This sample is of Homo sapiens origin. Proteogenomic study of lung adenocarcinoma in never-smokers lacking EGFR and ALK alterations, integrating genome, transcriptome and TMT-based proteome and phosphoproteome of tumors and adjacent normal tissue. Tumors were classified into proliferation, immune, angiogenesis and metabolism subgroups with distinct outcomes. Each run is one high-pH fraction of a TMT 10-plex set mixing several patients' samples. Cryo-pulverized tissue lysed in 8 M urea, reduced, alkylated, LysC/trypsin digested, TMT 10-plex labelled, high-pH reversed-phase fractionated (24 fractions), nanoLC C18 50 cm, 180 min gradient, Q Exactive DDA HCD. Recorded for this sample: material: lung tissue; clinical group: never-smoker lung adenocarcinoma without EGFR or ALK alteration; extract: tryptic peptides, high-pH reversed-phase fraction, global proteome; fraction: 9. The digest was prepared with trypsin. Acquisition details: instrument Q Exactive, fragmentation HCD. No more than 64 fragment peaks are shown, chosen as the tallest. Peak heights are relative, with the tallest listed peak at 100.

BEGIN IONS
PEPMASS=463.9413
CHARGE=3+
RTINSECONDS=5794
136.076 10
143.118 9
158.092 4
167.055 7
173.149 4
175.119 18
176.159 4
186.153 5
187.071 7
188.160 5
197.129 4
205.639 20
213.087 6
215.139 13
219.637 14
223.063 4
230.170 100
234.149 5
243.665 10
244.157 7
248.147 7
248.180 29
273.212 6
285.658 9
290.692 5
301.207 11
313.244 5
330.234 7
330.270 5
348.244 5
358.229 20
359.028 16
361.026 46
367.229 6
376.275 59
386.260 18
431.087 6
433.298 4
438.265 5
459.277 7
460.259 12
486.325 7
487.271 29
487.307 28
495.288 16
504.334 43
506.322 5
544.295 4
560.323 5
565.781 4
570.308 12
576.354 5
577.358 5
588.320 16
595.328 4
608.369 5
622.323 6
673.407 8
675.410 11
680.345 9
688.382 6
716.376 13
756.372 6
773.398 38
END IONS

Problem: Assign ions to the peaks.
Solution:
* 376.275 = y1+
* 504.334 = y2+
* 358.229 = b1+
* 487.271 = b2+
* 588.320 = b3+
* 716.376 = b4+
* 773.398 = b5+
* 486.325 = y2-H2O+
* 487.307 = y2-NH3+
* 244.157 = y2-NH3++
* 570.308 = b3-H2O+
* 756.372 = b5-NH3+
* 330.234 = a1+
* 459.277 = a2+
* 560.323 = a3+
* 688.382 = a4+
* 230.170 = whole tag

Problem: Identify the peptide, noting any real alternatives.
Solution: (+229.16)-QETQGLQK(+229.16)
Estimated confidence: 0.99
Alternatives: none

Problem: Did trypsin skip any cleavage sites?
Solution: None.

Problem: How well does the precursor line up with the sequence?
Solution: The error is -0.6 ppm, given a calculated m/z of 463.9416.